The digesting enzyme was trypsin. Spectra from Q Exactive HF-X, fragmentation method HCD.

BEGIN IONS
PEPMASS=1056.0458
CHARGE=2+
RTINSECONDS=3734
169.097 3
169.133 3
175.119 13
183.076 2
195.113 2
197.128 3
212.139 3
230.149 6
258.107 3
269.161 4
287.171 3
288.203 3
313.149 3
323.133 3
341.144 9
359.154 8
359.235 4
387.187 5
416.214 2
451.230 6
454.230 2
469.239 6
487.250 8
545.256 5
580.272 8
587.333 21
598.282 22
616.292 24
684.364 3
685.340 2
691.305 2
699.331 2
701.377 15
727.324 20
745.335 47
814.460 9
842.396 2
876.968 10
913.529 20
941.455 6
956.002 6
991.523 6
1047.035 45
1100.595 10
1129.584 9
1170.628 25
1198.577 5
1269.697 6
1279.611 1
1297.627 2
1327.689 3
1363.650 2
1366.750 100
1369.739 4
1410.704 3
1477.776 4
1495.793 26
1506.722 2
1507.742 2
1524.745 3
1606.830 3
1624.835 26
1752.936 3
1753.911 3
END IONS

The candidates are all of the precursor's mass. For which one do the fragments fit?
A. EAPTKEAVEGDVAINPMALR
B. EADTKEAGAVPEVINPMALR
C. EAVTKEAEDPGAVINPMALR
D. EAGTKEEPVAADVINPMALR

Candidate D, EAGTKEEPVAADVINPMALR.

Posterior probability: 99%
Peaks accounted for:
y1	175.119
y2	288.203
y5	587.333
y6	701.377
y7	814.460
y8	913.529
y11	1170.628
y12	1269.697
y13	1366.750
y14	1495.793
y15	1624.835
y16	1752.936
y16²⁺	876.968
y18²⁺	956.002
y19²⁺	991.523
b3	258.107
b4	359.154
b5	487.250
b6	616.292
b7	745.335
b8	842.396
b9	941.455
b13	1297.627
b14	1410.704
b15	1524.745
y14-H2O	1477.776
y15-H2O	1606.830
b2-H2O	183.076
b4-H2O	341.144
b5-H2O	469.239
b6-H2O	598.282
b7-H2O	727.324
b13-H2O	1279.611
precursor-H2O²⁺	1047.035
PV-CO internal	169.133
PV internal	197.128
TK-H2O internal	212.139
TK internal	230.149
GTK-H2O internal	269.161
GTK internal	287.171
KEE internal	387.187
GTKE internal	416.214
PVAAD internal	454.230